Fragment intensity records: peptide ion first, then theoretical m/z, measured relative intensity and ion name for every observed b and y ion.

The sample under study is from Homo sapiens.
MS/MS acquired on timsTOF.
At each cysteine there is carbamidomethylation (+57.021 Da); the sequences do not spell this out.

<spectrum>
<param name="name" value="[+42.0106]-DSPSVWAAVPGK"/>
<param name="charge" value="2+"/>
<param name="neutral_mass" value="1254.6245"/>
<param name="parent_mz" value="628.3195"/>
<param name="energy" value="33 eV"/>
<moz>204.134 301.187 400.255 429.162 471.293 528.230 542.330 714.309 728.409 785.346 827.477 856.384 914.509 955.452 1011.562</moz>
<h>0.161 1.000 0.453 0.284 0.317 0.276 0.494 0.128 0.646 0.193 0.412 0.210 0.519 0.247 0.358</h>
<assignment>"y2" "y3" "y4" "b4" "y5" "b5" "y6" "b6" "y7" "b7" "y8" "b8" "y9" "b9" "y10"</assignment>
</spectrum>

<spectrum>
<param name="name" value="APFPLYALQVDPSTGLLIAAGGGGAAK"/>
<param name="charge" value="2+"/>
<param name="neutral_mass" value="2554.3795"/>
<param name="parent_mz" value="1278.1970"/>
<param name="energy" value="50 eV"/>
<moz>346.208 413.218 517.273 689.366 760.403 873.487 1100.614 1340.753</moz>
<h>0.900 0.507 0.607 0.636 0.322 0.886 1.000 0.293</h>
<assignment>"y4" "b4" "y7" "b6" "b7" "b8" "b10" "y16"</assignment>
</spectrum>

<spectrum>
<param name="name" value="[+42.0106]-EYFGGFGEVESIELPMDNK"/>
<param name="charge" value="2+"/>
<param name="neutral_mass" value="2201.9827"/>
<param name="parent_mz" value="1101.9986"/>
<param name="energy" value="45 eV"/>
<moz>261.156 335.124 376.183 482.192 539.214 596.235 604.276 717.360 743.304 800.325 846.403 929.368 959.487 1028.436 1046.519 1157.479 1175.561 1244.511 1274.630 1403.672 1486.637 1599.721 1607.762 1664.784</moz>
<h>0.172 0.224 0.242 0.250 0.221 0.250 1.000 0.161 0.094 0.083 0.115 0.109 0.115 0.154 0.154 0.167 0.094 0.115 0.151 0.161 0.174 0.190 0.198 0.109</h>
<assignment>"y2" "b2" "y3" "b3" "b4" "b5" "y5" "y6" "b6" "b7" "y7" "b8" "y8" "b9" "y9" "b10" "y10" "b11" "y11" "y12" "b13" "b14" "y14" "y15"</assignment>
</spectrum>

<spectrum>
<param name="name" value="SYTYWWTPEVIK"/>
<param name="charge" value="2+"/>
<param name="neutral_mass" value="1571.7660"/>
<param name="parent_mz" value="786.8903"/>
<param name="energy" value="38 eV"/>
<moz>251.103 352.150 515.214 585.361 686.408 701.293 872.488 887.372 988.420 1058.567 1221.630</moz>
<h>0.143 0.407 0.361 1.000 0.815 0.168 0.529 0.349 0.130 0.349 0.126</h>
<assignment>"b2" "b3" "b4" "y5" "y6" "b5" "y7" "b6" "b7" "y8" "y9"</assignment>
</spectrum>